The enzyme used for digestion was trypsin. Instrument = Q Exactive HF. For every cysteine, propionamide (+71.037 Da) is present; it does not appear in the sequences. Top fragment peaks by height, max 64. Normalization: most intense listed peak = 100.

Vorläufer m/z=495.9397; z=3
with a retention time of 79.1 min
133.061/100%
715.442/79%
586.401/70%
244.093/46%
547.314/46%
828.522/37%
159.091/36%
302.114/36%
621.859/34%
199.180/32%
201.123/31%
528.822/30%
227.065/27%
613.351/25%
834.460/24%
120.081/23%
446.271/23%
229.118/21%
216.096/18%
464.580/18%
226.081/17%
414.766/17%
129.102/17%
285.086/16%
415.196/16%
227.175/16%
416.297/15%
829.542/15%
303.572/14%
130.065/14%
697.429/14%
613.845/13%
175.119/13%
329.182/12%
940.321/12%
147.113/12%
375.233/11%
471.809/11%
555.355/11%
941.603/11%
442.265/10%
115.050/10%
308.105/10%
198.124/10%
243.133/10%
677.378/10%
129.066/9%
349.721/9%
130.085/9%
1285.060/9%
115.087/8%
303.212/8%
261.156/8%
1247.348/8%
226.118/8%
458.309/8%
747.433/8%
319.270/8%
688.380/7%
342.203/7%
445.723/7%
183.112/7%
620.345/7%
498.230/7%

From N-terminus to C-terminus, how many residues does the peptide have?
12 residues in total.

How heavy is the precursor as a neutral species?
(m/z − 1.00728) × 3 = 1484.797 Da.

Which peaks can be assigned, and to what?
147.11 = y1; 303.21 = y2; 416.30 = y3; 586.40 = y5; 715.44 = y6; 828.52 = y7; 414.77 = y7^2; 941.60 = y8; 528.82 = y9^2; 621.86 = y10^2; 244.09 = b2; 129.10 = y1-18; 130.09 = y1-17; 697.43 = y6-18; 613.35 = y10-17^2; 677.38 = y11-17^2; 226.08 = b2-18; 227.07 = b2-17; 216.10 = a2; 201.12 = int. DI-28; 229.12 = int. DI; 243.13 = int. IE; 302.11 = int. WD; 342.20 = int. DII; 415.20 = int. WDI; 159.09 = immonium W

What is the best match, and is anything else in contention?
1. DQWDIIEGLIRK [high]
Probable co-eluting peptide: LISQIVSSITASLR (3+), giving 175.12 = y1; 227.18 = b2; 375.23 = y3; 442.27 = b4; 446.27 = y4; 547.31 = y5; 747.43 = y7; 834.46 = y8